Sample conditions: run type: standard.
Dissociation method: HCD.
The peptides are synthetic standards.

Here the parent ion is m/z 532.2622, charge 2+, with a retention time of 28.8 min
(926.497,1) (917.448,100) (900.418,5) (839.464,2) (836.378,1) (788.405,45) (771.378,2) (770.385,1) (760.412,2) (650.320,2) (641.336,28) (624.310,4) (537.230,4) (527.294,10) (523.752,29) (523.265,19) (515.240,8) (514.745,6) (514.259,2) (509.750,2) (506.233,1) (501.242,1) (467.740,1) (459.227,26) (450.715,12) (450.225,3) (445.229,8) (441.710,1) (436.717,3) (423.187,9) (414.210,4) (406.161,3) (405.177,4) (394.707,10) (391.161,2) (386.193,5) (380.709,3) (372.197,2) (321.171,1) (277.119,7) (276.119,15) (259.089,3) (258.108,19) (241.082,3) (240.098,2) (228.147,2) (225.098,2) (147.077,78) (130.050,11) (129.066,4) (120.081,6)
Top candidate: ARGELNFEQ [very high, 99%]
Mods: none; Chemical formula: C45H70N14O16; Intensity explained: 87%; Cleavages seen: 6 of 8
Peak assignments: 120.08: imm. F, 129.07: y1-H2O, 130.05: y1-NH3, 147.08: y1, 228.15: b2, 258.11: y2-H2O, 259.09: y2-NH3, 276.12: y2, 277.12: int. FE, 321.17: b6++, 386.19: b7-NH3++, 391.16: int. NFE, 394.71: b7++, 405.18: y3-H2O, 406.16: y3-NH3, 414.21: b4, 423.19: y3, 450.23: b8-H2O++, 450.72: b8-NH3++, 459.23: b8++, 523.75: p-NH3++, 527.29: b5, 537.23: y4, 624.31: b6-NH3, 641.34: b6, 650.32: y5, 760.41: a7, 771.38: b7-NH3, 788.41: b7, 836.38: y7, 900.42: b8-NH3, 917.45: b8